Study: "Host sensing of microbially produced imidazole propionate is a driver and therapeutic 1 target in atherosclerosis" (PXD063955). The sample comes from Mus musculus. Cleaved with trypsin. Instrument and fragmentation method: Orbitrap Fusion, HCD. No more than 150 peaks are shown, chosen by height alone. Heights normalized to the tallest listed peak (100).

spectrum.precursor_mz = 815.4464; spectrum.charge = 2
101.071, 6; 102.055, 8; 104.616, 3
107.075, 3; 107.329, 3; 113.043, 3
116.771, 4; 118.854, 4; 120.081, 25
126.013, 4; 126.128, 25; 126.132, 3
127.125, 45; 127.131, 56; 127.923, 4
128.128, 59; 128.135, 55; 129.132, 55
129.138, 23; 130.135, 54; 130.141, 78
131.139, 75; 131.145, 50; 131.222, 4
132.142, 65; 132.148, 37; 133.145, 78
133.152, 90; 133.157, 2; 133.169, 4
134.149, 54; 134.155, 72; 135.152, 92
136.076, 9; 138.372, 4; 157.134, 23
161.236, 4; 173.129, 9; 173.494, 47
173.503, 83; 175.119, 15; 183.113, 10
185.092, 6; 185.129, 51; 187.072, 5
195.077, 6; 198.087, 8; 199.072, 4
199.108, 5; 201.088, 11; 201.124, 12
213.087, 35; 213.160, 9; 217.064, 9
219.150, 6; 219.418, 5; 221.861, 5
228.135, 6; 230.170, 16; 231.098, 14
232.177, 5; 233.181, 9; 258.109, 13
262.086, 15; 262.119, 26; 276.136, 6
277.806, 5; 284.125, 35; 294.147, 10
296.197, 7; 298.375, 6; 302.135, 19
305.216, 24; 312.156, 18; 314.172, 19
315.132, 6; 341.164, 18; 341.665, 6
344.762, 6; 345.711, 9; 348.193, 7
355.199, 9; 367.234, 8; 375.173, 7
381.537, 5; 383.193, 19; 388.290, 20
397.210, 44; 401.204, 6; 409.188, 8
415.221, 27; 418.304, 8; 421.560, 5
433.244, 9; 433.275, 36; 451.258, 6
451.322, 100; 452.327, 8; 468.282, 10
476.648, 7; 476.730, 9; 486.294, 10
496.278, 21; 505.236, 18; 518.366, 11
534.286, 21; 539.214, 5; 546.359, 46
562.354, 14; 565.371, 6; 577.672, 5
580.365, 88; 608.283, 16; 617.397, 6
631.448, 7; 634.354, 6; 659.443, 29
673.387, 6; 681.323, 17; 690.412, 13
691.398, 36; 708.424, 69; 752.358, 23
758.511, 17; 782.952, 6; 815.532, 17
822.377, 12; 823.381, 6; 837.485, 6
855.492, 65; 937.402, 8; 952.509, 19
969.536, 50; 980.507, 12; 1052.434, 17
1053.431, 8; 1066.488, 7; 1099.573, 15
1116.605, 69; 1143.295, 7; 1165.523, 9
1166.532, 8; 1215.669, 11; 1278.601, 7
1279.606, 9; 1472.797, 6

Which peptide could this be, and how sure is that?
LAETVFNFQEK(tmtpro)
Certainty: 99%
Runners-up: nothing close

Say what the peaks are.
451.322: y1; 580.365: y2; 708.424: y3; 855.492: y4; 969.536: y5; 1116.605: y6; 1215.669: y7; 185.129: b2; 314.172: b3; 415.221: b4; 562.354: y2-H2O; 690.412: y3-H2O; 691.398: y3-NH3; 837.485: y4-H2O; 952.509: y5-NH3; 1099.573: y6-NH3; 397.210: b4-H2O; 496.278: b5-H2O; 157.134: a2; 173.129: internal-TV-CO; 183.113: internal-TV-H2O; 201.088: internal-AE; 201.124: internal-TV; 213.087: internal-ET-H2O; 231.098: internal-ET; 258.109: internal-QE; 262.119: internal-FN; 276.136: internal-FQ; 284.125: internal-AET-H2O; 302.135: internal-AET; 348.193: internal-TVF; 401.204: internal-AETV; 409.188: internal-FNF; 101.071: imm(Q); 102.055: imm(E); 120.081: imm(F); 305.216: tag ion; 126.128: reporter ion; 126.132: reporter ion; 127.125: reporter ion; 127.131: reporter ion; 128.128: reporter ion; 128.135: reporter ion; 129.132: reporter ion; 129.138: reporter ion; 130.135: reporter ion; 130.141: reporter ion; 131.139: reporter ion; 131.145: reporter ion; 132.142: reporter ion; 132.148: reporter ion; 133.145: reporter ion; 133.152: reporter ion; 133.157: reporter ion; 134.149: reporter ion; 134.155: reporter ion; 135.152: reporter ion; 452.327: y1 isotope

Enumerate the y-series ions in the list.
y1, y2, y3, y4, y5, y6 and y7.

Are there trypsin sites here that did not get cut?
No missed sites.

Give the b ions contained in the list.
b2, b3 and b4.